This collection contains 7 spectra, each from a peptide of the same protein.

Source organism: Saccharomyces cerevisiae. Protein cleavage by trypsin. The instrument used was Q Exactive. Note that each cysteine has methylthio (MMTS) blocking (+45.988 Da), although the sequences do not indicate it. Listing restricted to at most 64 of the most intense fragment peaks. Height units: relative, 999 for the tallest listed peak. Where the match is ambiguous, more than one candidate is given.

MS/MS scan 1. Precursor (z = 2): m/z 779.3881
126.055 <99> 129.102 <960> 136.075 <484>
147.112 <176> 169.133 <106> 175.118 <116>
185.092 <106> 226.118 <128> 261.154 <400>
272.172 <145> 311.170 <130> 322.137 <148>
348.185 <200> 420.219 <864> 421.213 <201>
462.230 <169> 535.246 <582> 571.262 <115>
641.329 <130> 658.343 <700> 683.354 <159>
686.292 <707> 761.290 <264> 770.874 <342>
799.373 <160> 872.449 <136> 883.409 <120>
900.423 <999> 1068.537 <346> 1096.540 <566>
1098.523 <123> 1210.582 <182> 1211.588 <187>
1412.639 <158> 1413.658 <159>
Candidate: RMGPEDITPVNSNK - confident
Peak labels: 129.102 (y1-H2O+); 147.112 (y1+); 261.154 (y2+); 311.170 (internal-PVN); 348.185 (y3+); 462.230 (y4+); 571.262 (b5+); 658.343 (y6+); 686.292 (b6+); 770.874 (precursor-NH3++); 799.373 (b7+); 900.423 (b8+); 1096.540 (b10+); 1210.582 (b11+); 1211.588 (b11+ 13C)

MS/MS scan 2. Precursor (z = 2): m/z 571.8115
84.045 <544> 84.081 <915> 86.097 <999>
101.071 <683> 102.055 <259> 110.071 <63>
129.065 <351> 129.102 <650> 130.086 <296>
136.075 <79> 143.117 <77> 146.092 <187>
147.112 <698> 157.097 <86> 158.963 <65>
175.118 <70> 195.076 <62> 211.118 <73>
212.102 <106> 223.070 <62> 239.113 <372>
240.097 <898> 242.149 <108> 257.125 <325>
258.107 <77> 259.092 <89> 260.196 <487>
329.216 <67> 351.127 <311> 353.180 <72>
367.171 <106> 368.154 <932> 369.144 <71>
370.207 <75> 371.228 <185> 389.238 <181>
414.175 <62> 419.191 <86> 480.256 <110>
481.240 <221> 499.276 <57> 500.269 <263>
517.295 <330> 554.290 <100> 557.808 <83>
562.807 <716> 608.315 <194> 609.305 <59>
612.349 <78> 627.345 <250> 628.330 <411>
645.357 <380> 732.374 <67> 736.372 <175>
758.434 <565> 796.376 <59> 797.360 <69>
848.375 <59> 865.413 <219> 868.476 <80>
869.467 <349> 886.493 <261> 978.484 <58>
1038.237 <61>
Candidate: QQQLQQELK - confident
Peak labels: 84.045 (imm(E-H2O)); 84.081 (imm(K-NH3)); 86.097 (imm(L/I)); 101.071 (a1+); 102.055 (imm(E)); 129.102 (y1-H2O+); 130.086 (y1-NH3+); 147.112 (y1+); 239.113 (b2-H2O+); 240.097 (b2-NH3+); 242.149 (internal-QL); 257.125 (b2+); 258.107 (internal-QE); 260.196 (y2+); 367.171 (b3-H2O+); 368.154 (b3-NH3+); 370.207 (internal-QQL); 371.228 (y3-H2O+); 389.238 (y3+); 480.256 (b4-H2O+); 481.240 (b4-NH3+); 500.269 (y4-NH3+); 517.295 (y4+); 562.807 (precursor-H2O++); 608.315 (b5-H2O+); 627.345 (y5-H2O+); 628.330 (y5-NH3+); 645.357 (y5+); 736.372 (b6-H2O+); 758.434 (y6+); 865.413 (b7-H2O+); 868.476 (y7-H2O+); 869.467 (y7-NH3+); 886.493 (y7+)

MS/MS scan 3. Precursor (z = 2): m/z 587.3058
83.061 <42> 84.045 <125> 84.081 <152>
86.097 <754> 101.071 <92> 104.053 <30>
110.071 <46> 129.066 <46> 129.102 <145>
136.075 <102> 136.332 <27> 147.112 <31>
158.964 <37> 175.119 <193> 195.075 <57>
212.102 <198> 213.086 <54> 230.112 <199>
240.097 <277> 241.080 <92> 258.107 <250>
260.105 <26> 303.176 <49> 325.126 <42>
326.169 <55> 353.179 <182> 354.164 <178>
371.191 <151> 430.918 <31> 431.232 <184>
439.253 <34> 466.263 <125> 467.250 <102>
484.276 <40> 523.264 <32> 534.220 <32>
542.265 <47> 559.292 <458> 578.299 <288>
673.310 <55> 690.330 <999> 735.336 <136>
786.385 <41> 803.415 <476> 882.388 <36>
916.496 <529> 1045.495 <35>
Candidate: QELLMQQQR - confident
Peak labels: 84.045 (imm(E-H2O)); 86.097 (imm(L/I)); 101.071 (a1+); 104.053 (imm(M)); 175.119 (y1+); 230.112 (a2+); 240.097 (b2-H2O+); 241.080 (b2-NH3+); 258.107 (b2+); 260.105 (internal-MQ); 303.176 (y2+); 353.179 (b3-H2O+); 354.164 (b3-NH3+); 371.191 (b3+); 431.232 (y3+); 466.263 (b4-H2O+); 467.250 (b4-NH3+); 484.276 (b4+); 542.265 (y4-NH3+); 559.292 (y4+); 578.299 (precursor-H2O++); 673.310 (y5-NH3+); 690.330 (y5+); 786.385 (y6-NH3+); 803.415 (y6+); 916.496 (y7+)

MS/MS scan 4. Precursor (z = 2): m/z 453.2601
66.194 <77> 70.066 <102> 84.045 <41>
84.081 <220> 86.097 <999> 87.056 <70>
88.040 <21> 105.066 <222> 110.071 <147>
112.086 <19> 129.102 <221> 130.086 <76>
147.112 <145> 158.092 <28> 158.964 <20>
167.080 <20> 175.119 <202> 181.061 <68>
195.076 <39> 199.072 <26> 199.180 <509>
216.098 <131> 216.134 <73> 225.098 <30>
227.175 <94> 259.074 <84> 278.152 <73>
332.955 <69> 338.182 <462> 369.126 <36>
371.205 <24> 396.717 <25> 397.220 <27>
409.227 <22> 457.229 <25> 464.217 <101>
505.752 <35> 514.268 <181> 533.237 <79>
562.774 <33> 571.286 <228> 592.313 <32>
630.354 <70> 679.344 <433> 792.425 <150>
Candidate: IISKGEMK - confident
Peak labels: 84.045 (imm(E-H2O)); 84.081 (imm(K-NH3)); 86.097 (imm(L/I)); 129.102 (y1-H2O+); 130.086 (y1-NH3+); 147.112 (y1+); 199.180 (a2+); 216.134 (internal-SK); 227.175 (b2+); 278.152 (y2+); 371.205 (b7-H2O++); 396.717 (y7++); 464.217 (y4+); 592.313 (y5+); 679.344 (y6+); 792.425 (y7+)

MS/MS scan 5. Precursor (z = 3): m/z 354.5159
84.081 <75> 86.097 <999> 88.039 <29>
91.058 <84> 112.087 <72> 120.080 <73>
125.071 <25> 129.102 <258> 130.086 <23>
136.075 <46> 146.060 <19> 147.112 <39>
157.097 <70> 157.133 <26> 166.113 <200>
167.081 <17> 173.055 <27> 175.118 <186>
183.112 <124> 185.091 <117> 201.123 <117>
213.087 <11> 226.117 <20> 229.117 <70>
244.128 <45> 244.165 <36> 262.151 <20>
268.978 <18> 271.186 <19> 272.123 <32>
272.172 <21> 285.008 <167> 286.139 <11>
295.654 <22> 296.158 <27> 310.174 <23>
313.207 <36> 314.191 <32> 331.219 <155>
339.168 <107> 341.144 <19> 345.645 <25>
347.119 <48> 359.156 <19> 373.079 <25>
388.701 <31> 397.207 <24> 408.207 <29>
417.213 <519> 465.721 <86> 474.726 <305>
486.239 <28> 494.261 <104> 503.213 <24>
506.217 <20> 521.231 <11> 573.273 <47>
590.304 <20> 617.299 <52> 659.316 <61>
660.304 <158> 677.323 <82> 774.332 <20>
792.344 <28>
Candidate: LDGVSSGDRR - confident
Peak labels: 86.097 (imm(L/I)); 88.039 (imm(D)); 112.087 (imm(R-NH3)); 129.102 (internal-GV-CO); 157.097 (internal-GV); 166.113 (y2++); 173.055 (internal-DG); 175.118 (y1+); 201.123 (a2+); 226.117 (internal-GVS-H2O); 229.117 (b2+); 244.128 (internal-GVS); 272.123 (internal-DGV); 286.139 (b3+); 295.654 (y5++); 313.207 (y2-H2O+); 314.191 (y2-NH3+); 331.219 (y2+); 339.168 (y6++); 347.119 (internal-SSGD); 359.156 (internal-DGVS); 388.701 (y7++); 408.207 (y8-H2O++); 417.213 (y8++); 465.721 (y9-H2O++); 474.726 (y9++); 486.239 (y4-NH3+); 573.273 (y5-NH3+); 659.316 (y6-H2O+); 660.304 (y6-NH3+); 677.323 (y6+)

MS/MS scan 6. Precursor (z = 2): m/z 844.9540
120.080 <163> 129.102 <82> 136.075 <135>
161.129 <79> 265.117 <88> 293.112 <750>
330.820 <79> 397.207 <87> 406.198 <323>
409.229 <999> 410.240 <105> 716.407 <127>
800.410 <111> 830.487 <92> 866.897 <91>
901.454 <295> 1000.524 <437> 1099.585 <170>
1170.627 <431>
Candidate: YELIAVVTYIDPHR - confident
Peak labels: 136.075 (imm(Y)); 265.117 (a2+); 293.112 (b2+); 406.198 (b3+); 409.229 (y3+); 800.410 (y6+); 901.454 (y7+); 1000.524 (y8+); 1099.585 (y9+); 1170.627 (y10+)

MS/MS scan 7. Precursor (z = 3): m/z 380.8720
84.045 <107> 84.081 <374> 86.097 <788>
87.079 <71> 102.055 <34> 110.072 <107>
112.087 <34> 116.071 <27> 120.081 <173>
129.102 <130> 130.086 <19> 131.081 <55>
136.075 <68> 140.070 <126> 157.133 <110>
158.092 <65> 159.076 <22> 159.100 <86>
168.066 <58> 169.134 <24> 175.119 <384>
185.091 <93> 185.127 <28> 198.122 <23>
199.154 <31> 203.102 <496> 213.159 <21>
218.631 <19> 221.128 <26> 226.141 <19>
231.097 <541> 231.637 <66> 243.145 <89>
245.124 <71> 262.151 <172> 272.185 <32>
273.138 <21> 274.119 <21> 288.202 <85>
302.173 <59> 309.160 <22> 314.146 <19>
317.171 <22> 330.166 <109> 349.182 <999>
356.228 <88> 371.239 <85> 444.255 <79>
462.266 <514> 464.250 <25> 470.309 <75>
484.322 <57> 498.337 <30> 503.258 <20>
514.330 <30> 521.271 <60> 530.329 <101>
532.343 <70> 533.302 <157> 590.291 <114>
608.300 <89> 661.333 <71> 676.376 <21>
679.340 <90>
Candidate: KSTFGSALSSR - confident
Peak labels: 84.081 (imm(K-NH3)); 86.097 (imm(L/I)); 112.087 (imm(R-NH3)); 120.081 (imm(F)); 131.081 (internal-SA-CO); 157.133 (internal-AL-CO); 158.092 (y1-NH3+); 159.076 (internal-SA); 175.119 (y1+); 185.127 (internal-AL); 198.122 (b2-H2O+); 231.637 (y4++); 245.124 (y2-NH3+); 262.151 (y2+); 309.160 (y9+++); 349.182 (y3+); 444.255 (y4-H2O+); 462.266 (y4+); 464.250 (b4+); 503.258 (b5-H2O+); 521.271 (b5+); 533.302 (y5+); 590.291 (b6-H2O+); 608.300 (b6+); 661.333 (b7-H2O+); 679.340 (b7+)

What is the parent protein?
Protein LDB19 (LDB19, Q12502).

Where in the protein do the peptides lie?
KSTFGSALSSR (91-101), YELIAVVTYIDPHR (223-236), LDGVSSGDRR (309-318), QELLMQQQR (444-452), QQQLQQELK (455-463), IISKGEMK (475-482), RMGPEDITPVNSNK (612-625).

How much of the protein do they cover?
75/818 residues (9%).